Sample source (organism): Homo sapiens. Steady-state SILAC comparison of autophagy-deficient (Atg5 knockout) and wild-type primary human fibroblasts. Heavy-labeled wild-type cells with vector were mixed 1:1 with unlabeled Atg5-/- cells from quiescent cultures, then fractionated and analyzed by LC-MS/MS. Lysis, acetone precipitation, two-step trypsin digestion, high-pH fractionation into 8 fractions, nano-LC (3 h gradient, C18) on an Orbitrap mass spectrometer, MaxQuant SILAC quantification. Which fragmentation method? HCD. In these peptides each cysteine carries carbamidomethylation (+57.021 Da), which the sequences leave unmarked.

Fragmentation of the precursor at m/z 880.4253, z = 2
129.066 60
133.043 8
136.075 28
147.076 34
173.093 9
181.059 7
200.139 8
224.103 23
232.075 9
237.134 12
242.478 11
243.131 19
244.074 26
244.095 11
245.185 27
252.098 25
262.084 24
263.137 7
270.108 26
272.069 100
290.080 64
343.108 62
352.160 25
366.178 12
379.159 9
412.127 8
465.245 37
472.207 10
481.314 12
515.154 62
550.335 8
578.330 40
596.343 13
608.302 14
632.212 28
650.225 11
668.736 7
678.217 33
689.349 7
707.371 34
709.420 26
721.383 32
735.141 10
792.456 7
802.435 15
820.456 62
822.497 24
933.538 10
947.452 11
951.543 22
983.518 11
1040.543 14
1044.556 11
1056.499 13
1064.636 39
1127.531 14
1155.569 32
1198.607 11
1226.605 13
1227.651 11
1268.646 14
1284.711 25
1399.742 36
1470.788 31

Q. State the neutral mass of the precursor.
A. 1758.836 Da, the result of (m/z minus 1.00728) times 2.

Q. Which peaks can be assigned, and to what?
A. 245.185 [y(2)]; 481.314 [y(4)]; 596.343 [y(5)]; 709.420 [y(6)]; 822.497 [y(7)]; 951.543 [y(8)]; 1064.636 [y(9)]; 1284.711 [y(11)]; 1399.742 [y(12)]; 1470.788 [y(13)]; 290.080 [b(2)]; 578.330 [y(5)-H2O]; 933.538 [y(8)-H2O]; 272.069 [b(2)-H2O]; 343.108 [b(3)-H2O]; 515.154 [b(5)-H2O]; 678.217 [b(6)-H2O]; 262.084 [a(2)]; 232.075 [int(CA)]; 237.134 [int(HV)]; 243.131 [int(LE)]; 352.160 [int(DHV)]; 366.178 [int(LDH)]; 465.245 [int(LDHV)]; 133.043 [imm C(cam)]; 136.075 [imm Y]

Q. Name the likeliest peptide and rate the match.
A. ECAN[Deamidated]GYLELLDHVLL, 90%

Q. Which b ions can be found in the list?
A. b2.

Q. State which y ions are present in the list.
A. y2, y4, y5, y6, y7, y8, y9, y11, y12 and y13.